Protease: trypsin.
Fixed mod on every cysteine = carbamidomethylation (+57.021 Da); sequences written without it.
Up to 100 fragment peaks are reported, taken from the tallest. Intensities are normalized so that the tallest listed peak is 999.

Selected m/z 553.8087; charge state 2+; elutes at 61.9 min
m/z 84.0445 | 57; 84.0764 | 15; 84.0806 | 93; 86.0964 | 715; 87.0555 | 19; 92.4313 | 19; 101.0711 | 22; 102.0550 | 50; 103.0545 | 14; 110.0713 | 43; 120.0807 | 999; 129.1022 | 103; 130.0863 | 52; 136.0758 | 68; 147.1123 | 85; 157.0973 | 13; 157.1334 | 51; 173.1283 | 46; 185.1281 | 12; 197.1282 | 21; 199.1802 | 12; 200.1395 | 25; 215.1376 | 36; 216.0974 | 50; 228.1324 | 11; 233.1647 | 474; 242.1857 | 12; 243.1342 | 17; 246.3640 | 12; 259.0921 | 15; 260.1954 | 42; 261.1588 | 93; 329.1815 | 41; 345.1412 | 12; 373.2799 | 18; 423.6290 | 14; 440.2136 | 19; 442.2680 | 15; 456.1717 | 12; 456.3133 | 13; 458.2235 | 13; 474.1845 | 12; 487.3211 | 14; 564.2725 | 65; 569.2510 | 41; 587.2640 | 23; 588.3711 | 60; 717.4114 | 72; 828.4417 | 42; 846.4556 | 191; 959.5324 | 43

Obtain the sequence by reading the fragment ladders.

A precursor at m/z 553.8087 with charge 2+ means a neutral mass of 1105.603 Da.

y ladder, read from the C-terminal end, beginning with water plus a proton (19.018):
y1 147.1123: +128.0945 = K
y2 260.1954: +113.0831 = L/I
y3 373.2799: +113.0845 = L/I
y4 487.3211: +114.0412 = N
y5 588.3711: +101.0500 = T
y6 717.4114: +129.0403 = E
y7 846.4556: +129.0442 = E
y8 959.5324: +113.0768 = L/I
Interval from the last y ion to the full peptide (MH+): 147.08 = F

The spectrum is assigned to FLEETNLLK, calculated mass 1105.602 Da. The mass differences alone cannot distinguish L from I.

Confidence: 99%
Fragment ions:
immonium E-H2O: 84.04
immonium K-NH3: 84.08
immonium L/I: 86.10
immonium N: 87.06
immonium E: 102.06
immonium F: 120.08
y(1)-H2O: 129.10
y(1)-NH3: 130.09
y(1): 147.11
int. NL-CO: 200.14
int. LE-CO: 215.14
int. TN: 216.10
int. NL: 228.13
a(2): 233.16
y(2)-H2O: 242.19
int. LE: 243.13
int. EE: 259.09
y(2): 260.20
b(2): 261.16
int. TNL: 329.18
int. ETN: 345.14
y(3): 373.28
int. TNLL: 442.27
int. ETNL: 458.22
int. EETN: 474.18
y(4): 487.32
y(5): 588.37
y(6): 717.41
y(7)-H2O: 828.44
y(7): 846.46
y(8): 959.53